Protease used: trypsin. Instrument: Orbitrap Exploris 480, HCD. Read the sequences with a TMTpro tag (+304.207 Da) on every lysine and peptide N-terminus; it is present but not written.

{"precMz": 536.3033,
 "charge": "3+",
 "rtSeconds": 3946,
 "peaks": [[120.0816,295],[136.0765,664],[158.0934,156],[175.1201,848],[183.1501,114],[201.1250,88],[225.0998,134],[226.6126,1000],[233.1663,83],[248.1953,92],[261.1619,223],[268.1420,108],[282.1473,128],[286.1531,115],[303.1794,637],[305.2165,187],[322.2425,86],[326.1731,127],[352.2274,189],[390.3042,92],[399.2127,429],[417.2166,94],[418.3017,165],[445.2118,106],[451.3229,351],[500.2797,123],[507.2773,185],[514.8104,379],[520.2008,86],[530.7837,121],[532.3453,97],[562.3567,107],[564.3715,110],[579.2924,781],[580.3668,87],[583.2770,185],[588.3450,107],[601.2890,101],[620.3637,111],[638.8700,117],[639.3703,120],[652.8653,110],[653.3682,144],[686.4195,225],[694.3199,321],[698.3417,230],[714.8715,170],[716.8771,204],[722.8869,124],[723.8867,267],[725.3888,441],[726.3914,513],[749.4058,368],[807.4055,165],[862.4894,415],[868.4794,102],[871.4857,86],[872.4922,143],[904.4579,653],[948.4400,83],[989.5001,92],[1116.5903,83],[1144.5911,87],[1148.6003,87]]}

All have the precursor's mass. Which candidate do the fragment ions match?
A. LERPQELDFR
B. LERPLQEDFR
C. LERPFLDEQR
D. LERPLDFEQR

Best fit: D
b and y ion matches: 7 for A, 8 for B, 10 for C and 12 for D.

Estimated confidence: confident
Peak identities: 120.0816: immonium F; 158.0934: y1-NH3+; 175.1201: y1+; 286.1531: y2-NH3+; 303.1794: y2+; 305.2165: tag ion; 326.1731: internal-PLD; 352.2274: b3++; 390.3042: a1+; 418.3017: b1+; 514.8104: b6++; 530.7837: y8++; 579.2924: y4+; 588.3450: b7++; 652.8653: b8++; 653.3682: b8++ isotope; 686.4195: b3-NH3+; 694.3199: y5+; 807.4055: y6+; 904.4579: y7+